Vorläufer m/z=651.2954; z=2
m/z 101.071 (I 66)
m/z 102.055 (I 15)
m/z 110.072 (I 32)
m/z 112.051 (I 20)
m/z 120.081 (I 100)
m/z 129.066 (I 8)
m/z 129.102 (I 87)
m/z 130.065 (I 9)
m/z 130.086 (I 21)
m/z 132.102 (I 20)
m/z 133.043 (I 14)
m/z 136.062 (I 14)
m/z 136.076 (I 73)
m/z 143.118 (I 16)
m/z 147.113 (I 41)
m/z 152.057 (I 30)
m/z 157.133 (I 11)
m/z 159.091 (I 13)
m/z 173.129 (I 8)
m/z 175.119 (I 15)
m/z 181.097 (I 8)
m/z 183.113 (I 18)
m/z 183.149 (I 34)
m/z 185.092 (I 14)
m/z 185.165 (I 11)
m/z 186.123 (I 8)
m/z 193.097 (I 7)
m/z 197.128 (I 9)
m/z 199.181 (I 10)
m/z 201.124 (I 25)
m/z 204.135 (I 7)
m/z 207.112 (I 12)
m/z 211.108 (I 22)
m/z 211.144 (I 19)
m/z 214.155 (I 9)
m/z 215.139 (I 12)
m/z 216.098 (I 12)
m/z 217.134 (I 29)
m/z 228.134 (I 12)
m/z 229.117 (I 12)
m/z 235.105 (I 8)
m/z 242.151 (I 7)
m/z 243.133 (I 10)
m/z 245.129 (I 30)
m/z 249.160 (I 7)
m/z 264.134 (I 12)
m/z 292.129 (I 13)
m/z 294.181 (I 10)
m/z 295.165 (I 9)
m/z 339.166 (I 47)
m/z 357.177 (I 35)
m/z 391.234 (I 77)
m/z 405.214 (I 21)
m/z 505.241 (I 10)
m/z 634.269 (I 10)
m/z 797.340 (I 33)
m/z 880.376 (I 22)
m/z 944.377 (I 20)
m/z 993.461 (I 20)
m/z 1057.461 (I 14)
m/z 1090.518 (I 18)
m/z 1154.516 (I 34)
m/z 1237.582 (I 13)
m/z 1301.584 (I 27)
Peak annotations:
175.119 → y1 +R
634.269 → y5
944.377 → y7 +M[Oxidation]Y
1057.461 → y8 +L
1154.516 → y9 +P
245.129 → b2 +FP
505.241 → b4 +LM[Oxidation]
880.376 → y7-CH4SO
993.461 → y8-CH4SO
1090.518 → y9-CH4SO
217.134 → a2
1301.584 → prec
102.055 → imm E
120.081 → imm F
136.076 → imm Y
Putative peptide: FPLM[Oxidation]YEENSR - confident
Mass error: +0.4 ppm; Explained intensity: 31%; Bond coverage: 6 of 9; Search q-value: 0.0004; From protein: Secretogranin-2 (Scg2, Q03517); Location: 168-177; Observed mass: 1300.576 Da; Order taken from the database: E6-S9

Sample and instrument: Organism: Mus musculus. The sample: strain: NOD; material: pancreatic islets. Proteolytic enzyme: trypsin. Tandem mass spectra were obtained on timsTOF. Fragment peaks have been charge-reduced to 1+ wherever their charge could be determined.